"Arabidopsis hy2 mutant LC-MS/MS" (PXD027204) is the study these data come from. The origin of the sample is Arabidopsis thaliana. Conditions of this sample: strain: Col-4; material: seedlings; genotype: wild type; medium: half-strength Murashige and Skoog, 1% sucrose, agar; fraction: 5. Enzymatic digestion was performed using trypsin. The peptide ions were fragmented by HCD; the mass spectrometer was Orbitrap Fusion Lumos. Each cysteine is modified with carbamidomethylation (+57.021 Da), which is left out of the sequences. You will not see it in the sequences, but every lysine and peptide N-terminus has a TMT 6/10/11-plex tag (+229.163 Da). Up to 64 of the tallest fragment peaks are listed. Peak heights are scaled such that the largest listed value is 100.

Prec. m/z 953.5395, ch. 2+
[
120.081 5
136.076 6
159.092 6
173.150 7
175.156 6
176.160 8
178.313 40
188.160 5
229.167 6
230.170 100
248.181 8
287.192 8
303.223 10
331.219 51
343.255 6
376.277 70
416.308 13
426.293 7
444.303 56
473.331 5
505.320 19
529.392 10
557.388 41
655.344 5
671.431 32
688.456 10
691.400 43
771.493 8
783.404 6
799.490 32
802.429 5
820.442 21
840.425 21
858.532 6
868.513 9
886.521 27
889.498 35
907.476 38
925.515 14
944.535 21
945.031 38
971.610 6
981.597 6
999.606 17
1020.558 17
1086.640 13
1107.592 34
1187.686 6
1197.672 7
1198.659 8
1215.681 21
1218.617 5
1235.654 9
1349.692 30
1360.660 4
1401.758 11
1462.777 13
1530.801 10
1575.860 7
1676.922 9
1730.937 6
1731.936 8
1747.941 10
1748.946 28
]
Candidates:
* TLLNQSLSEWEK (near certain)
PTMs: only the fixed ones | Elemental formula: C80[13C]8H142N18[15N]2O26 | Calculated monoisotopic mass: 1905.0613 Da | Intensity explained: 77% | Bond coverage: 11 of 11 | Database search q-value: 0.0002 | Residues whose order the peaks leave open: none
Fragment annotation: immonium W (159.092), tag ion (230.170), a1 (303.223), b1 (331.219), y1 (376.277), a2 (416.308), b2-H2O (426.293), b2 (444.303), y2 (505.320), a3 (529.392), b3 (557.388), b4 (671.431), y3 (691.400), a5 (771.493), b5 (799.490), y4-H2O (802.429), y4 (820.442), a6 (858.532), b6-H2O (868.513), b6 (886.521), y5 (907.476), p-H2O++ (944.535), p-NH3++ (945.031), a7 (971.610), b7-H2O (981.597), b7 (999.606), y6 (1020.558), b8 (1086.640), y7 (1107.592), a9 (1187.686), b9-H2O (1197.672), b9-NH3 (1198.659), b9 (1215.681), y8-NH3 (1218.617), y8 (1235.654), y9 (1349.692), b10 (1401.758), y10 (1462.777), b11 (1530.801), y11 (1575.860)